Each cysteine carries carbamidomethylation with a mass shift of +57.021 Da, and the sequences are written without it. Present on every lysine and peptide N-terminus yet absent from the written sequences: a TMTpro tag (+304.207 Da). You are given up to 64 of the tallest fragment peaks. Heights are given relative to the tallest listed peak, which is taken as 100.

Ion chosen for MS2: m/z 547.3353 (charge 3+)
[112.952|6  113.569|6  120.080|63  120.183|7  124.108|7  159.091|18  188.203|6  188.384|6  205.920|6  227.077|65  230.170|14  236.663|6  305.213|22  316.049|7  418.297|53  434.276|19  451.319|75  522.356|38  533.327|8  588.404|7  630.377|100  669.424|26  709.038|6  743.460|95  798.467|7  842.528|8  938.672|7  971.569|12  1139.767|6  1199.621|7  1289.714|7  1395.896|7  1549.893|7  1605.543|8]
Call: LPDLVEFAK
Chance of being right: 99%
Modified residues: only the fixed ones | Precursor mass error: -0.1 ppm | Explained intensity: 67% | Observed mass: 1638.984 Da | Order taken from the database: P2-D3
Matched peaks: [(120.08, "immonium F"), (305.21, "intact tag"), (418.30, "b1"), (451.32, "y1"), (522.36, "y2"), (630.38, "b3"), (669.42, "y3"), (743.46, "b4"), (798.47, "y4"), (842.53, "b5"), (971.57, "b6")]

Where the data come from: Proteolysis: trypsin. Data were collected on Orbitrap Exploris 480. Processing: isotope clusters collapsed and converted to charge 1; other peaks left as measured.